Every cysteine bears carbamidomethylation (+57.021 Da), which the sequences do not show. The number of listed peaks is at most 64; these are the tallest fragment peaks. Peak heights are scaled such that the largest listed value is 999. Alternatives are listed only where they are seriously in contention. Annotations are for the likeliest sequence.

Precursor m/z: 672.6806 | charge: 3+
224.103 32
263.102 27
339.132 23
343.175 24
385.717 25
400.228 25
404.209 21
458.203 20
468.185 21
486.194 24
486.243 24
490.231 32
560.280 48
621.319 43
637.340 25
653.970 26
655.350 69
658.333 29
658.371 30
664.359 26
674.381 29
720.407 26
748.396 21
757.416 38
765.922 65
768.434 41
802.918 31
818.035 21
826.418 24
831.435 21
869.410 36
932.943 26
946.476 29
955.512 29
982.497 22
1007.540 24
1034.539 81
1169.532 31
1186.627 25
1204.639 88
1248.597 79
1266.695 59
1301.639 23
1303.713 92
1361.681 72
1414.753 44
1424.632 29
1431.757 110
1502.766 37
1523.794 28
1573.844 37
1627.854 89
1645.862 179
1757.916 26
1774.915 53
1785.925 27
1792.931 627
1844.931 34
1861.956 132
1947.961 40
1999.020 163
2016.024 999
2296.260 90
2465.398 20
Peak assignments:
655.350	y7
768.434	y8 +L
1034.539	y10 +HE
1204.639	y12 +GL
1303.713	y13 +V
1431.757	y14 +Q
765.922	y15++ +V
1627.854	y16 +D[Dehydrated]
1774.915	y17 +F
1861.956	y18 +S
621.319	y18+++
486.194	b5
869.410	b9
982.497	b10 +L
560.280	b11++ +H
1248.597	b12 +E
1361.681	b13 +L
637.340	y7-H2O
1186.627	y12-H2O
1414.753	y14-NH3
757.416	y15-NH3++
1844.931	y18-NH3
224.103	b3-H2O
468.185	b5-H2O
826.418	b16-NH3++
458.203	a5
2016.024	prec
Suggested sequence: GPSFD[Dehydrated]VQVGLHELLGHGSGK
P(correct): 0.45
Close rivals: GPS[Dehydrated]FDVQVGLHELLGHGSGK (confidence 0.40)

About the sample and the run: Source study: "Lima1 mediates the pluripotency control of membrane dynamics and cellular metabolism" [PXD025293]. Sample: Mus musculus. Conditions of this sample: treatment: proximity-dependent biotinylation of Lima1 interactors; extract: anti-biotin antibody enrichment of biotinylated peptides. Digestion protease: trypsin. Analysis was carried out on timsTOF Pro. Where isotope peaks gave a fragment's charge, it was converted to its singly charged m/z.